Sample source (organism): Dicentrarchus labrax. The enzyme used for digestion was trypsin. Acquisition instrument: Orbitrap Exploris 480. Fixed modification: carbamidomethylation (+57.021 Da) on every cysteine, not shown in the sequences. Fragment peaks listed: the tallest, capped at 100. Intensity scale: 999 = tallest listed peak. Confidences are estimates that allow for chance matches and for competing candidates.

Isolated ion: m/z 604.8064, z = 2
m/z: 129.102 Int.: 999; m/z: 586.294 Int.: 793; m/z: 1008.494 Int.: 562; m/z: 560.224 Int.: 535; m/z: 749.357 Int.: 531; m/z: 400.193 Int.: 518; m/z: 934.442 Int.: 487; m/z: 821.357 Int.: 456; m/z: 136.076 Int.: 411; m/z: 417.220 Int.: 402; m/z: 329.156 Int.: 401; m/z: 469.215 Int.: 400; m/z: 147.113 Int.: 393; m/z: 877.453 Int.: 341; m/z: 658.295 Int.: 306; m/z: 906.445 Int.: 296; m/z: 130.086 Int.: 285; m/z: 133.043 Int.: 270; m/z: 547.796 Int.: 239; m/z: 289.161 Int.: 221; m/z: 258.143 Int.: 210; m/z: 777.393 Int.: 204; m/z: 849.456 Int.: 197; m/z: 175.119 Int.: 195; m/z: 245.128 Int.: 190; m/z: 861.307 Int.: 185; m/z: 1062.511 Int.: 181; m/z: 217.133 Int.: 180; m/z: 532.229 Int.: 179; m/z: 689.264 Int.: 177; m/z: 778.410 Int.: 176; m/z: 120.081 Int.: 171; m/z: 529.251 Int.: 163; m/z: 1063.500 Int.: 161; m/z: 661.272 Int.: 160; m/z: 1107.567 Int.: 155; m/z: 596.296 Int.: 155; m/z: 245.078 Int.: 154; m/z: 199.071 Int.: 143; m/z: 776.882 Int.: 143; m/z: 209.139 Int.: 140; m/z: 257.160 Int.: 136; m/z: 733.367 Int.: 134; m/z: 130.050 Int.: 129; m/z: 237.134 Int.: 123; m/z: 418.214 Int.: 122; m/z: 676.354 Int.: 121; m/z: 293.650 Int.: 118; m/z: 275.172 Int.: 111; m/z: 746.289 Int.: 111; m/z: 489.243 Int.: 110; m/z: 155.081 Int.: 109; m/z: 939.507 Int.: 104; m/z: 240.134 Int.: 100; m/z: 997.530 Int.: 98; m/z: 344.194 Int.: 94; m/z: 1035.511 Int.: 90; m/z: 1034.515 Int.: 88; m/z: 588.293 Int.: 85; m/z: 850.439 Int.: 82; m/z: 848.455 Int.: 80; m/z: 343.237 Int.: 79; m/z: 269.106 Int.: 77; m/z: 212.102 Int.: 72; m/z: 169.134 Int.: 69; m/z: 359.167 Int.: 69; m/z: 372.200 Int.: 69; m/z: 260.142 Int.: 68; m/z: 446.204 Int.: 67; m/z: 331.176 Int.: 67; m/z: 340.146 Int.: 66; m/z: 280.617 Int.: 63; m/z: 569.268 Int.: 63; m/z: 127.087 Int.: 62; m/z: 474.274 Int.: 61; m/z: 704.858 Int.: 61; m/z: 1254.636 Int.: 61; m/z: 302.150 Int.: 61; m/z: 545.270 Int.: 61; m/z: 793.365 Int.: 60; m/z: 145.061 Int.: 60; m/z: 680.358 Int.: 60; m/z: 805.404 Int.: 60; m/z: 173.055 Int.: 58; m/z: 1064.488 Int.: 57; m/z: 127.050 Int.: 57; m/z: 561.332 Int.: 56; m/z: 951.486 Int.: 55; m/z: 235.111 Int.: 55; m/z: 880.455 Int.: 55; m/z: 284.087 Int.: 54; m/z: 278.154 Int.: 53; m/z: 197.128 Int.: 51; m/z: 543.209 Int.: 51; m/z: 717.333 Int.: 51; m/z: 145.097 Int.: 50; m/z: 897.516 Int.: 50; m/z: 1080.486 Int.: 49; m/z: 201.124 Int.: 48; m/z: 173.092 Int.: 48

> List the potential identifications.
RAWDEYLQK [99%]

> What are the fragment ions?
129.10 (y1-H2O), 130.09 (y1-NH3), 136.08 (Imm-Y), 147.11 (y1), 257.16 (y2-H2O), 258.14 (y2-NH3), 275.17 (y2), 529.25 (b4), 596.30 (p-NH3^2), 658.30 (b5), 680.36 (y5), 793.37 (a6), 821.36 (b6), 906.45 (a7), 934.44 (b7)

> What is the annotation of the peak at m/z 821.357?
m/z 821.357 corresponds to b6, i.e. the first 6 residues (RAWDEY), charge 1+.